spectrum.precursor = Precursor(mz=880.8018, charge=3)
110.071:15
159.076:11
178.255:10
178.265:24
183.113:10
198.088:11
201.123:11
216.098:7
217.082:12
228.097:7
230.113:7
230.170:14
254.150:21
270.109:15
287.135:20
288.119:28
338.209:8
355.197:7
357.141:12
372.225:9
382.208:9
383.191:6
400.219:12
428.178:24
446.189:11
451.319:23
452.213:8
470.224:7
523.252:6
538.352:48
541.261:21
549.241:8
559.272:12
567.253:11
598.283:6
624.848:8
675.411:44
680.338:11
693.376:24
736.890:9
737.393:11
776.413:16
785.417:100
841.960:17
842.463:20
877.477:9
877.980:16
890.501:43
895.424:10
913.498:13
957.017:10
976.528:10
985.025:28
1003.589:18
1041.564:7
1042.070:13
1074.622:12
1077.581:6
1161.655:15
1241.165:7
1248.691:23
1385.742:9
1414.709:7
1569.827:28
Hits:
* LSASEALGSAALPSHSSAISQHSK(+304.21) 99%
Calculated monoisotopic mass: 2639.3839 Da
Mass error: -0.1 ppm
Backbone bonds with an ion: 16 of 23
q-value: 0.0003
Protein match: Alpha-ketoglutarate dehydrogenase component 4 (Kgd4, Q9CQX8)
Neutral mass: 2639.384 Da
Peak assignments:
110.071:15 <imm H>
159.076:11 <int(SA)>
178.255:10 <?>
178.265:24 <?>
183.113:10 <b2-H2O>
198.088:11 <int(SQ-H2O)>
201.123:11 <b2>
216.098:7 <int(SQ)>
217.082:12 <int(SE)>
228.097:7 <?>
230.113:7 <int(SAA)>
230.170:14 <?>
254.150:21 <b3-H2O>
270.109:15 <int(ASE-H2O)>
287.135:20 <int(GSAA)>
288.119:28 <int(ASE)>
338.209:8 <y3 2+>
355.197:7 <?>
357.141:12 <?>
372.225:9 <?>
382.208:9 <?>
383.191:6 <?>
400.219:12 <int(AISQ)>
428.178:24 <?>
446.189:11 <?>
451.319:23 <y1>
452.213:8 <?>
470.224:7 <b5-H2O>
523.252:6 <?>
538.352:48 <y2>
541.261:21 <b6-H2O>
549.241:8 <?>
559.272:12 <b6>
567.253:11 <int(PSHSSA)>
598.283:6 <?>
624.848:8 <y9 2+>
675.411:44 <y3>
680.338:11 <?>
693.376:24 <y10 2+>
736.890:9 <y11 2+>
737.393:11 <y11 2+ M+1>
776.413:16 <y12-H2O 2+>
785.417:100 <y12 2+>
841.960:17 <y13 2+>
842.463:20 <y13 2+ M+1>
877.477:9 <y14 2+>
877.980:16 <y14 2+ M+1>
890.501:43 <y5>
895.424:10 <?>
913.498:13 <?>
957.017:10 <?>
976.528:10 <?>
985.025:28 <y17 2+>
1003.589:18 <y6>
1041.564:7 <y18 2+>
1042.070:13 <y18 2+ M+1>
1074.622:12 <y7>
1077.581:6 <?>
1161.655:15 <y8>
1241.165:7 <?>
1248.691:23 <y9>
1385.742:9 <y10>
1414.709:7 <?>
1569.827:28 <y12>

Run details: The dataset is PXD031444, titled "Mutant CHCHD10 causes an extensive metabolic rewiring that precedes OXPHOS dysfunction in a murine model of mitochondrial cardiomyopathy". Sample origin: Mus musculus. Sample details: material: heart. Proteins were digested with trypsin. Instrument used: Orbitrap Fusion Lumos. Fragmentation used: HCD.